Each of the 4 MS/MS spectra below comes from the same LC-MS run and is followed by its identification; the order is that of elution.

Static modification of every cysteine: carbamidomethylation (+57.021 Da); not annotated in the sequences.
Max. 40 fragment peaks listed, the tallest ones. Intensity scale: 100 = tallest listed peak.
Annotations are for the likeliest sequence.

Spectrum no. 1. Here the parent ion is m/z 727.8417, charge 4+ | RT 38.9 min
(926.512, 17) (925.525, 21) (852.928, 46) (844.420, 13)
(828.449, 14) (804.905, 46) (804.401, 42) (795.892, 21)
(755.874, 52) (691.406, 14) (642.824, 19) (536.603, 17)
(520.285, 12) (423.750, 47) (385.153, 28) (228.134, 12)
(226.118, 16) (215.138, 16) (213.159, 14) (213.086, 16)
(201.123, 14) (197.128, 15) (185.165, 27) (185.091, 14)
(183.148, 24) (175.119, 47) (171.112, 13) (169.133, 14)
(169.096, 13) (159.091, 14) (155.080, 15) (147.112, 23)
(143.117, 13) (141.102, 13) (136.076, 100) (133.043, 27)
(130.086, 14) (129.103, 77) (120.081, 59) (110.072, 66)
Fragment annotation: 110.072 [imm. H], 120.081 [imm. F], 133.043 [imm. C(cam)], 136.076 [imm. Y], 143.117 [int(LG-28)], 169.133 [int(VP-28)], 171.112 [int(LG)], 175.119 [y1], 197.128 [int(VP)], 201.123 [int(SL)], 215.138 [a2], 385.153 [b3-18], 423.750 [y7^2], 520.285 [y4], 536.603 [y14^3], 642.824 [y11^2], 755.874 [y13^2], 795.892 [y14-17^2], 804.401 [y14^2], 804.905 [y14^2 isotope], 844.420 [y15-17^2], 852.928 [y15^2]
Putative IDs:
1. EICMYSSLGYPPPEGEHDARVPFTR (0.90)

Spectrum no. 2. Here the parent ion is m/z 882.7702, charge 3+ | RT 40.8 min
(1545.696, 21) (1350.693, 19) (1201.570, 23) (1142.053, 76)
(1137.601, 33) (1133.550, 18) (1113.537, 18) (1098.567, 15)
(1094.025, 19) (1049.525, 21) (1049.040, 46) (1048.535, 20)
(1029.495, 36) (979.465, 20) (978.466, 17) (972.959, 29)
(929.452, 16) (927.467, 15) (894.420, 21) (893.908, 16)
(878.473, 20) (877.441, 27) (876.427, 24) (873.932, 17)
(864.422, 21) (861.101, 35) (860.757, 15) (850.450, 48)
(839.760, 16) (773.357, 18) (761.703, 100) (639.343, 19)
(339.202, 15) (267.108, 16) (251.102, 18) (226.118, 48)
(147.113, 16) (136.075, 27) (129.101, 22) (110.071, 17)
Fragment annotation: 129.101 [y1-18], 136.075 [imm. Y], 147.113 [y1], 251.102 [b2], 339.202 [int(IPQ)], 761.703 [y22^3], 773.357 [y14^2], 893.908 [y17^2], 927.467 [y8], 929.452 [y18^2], 972.959 [y19^2], 1029.495 [y20^2], 1113.537 [y10], 1133.550 [y22-17^2], 1142.053 [y22^2], 1545.696 [y14]
Putative IDs:
1. YSIPQLSAAAVTDSEGESSKSYLDK (0.90)

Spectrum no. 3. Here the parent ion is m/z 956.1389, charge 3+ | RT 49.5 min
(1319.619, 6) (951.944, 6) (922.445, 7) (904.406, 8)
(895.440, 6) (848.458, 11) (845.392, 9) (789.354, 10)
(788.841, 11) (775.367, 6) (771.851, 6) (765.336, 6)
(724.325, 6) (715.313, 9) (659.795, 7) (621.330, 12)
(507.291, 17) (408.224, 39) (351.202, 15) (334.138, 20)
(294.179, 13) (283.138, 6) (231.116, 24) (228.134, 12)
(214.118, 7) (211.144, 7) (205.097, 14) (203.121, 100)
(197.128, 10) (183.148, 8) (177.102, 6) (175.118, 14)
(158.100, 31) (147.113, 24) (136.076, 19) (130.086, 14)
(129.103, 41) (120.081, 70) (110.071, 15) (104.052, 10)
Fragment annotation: 104.052 [imm. M], 110.071 [imm. H], 120.081 [imm. F], 129.103 [y1-18], 130.086 [y1-17], 147.113 [y1], 177.102 [int(FG-28)], 203.121 [a2], 205.097 [int(FG)], 214.118 [int(VN)], 228.134 [int(NL)], 231.116 [b2], 283.138 [int(PGQ)], 294.179 [y2], 334.138 [int(FGE)], 351.202 [y3], 408.224 [y4], 507.291 [y5], 621.330 [y6], 848.458 [y8]
Putative IDs:
1. MVFGEFFHRPGQDEELVNLNVGGFK (0.90)

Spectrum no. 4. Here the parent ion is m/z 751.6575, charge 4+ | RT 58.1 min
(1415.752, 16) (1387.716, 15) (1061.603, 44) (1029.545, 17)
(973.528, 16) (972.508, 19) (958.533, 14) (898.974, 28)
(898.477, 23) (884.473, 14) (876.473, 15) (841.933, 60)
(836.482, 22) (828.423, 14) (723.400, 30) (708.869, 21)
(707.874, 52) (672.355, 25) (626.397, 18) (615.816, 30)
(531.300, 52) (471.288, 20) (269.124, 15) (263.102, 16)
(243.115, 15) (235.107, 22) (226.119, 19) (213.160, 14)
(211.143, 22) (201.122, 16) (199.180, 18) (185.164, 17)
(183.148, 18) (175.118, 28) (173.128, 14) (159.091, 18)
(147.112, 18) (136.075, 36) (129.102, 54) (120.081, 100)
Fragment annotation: 120.081 [imm. F], 129.102 [y1-18], 147.112 [y1], 226.119 [int(PQ)], 269.124 [int(PNG)], 531.300 [y9^2], 615.816 [b9^2], 672.355 [b10^2], 707.874 [b11^2], 723.400 [y6], 836.482 [y7], 841.933 [b14^2], 898.477 [b15^2], 898.974 [b15^2 isotope], 1061.603 [y9]
Putative IDs:
1. QFLRCIFHQLAPNGIFPQLFQSTIK (0.90)

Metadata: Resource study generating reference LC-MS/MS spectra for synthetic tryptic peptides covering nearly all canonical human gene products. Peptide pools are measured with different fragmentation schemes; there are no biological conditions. Conditions of this sample: run type: standard. Fragment ions were generated by HCD. Material: synthetic peptides.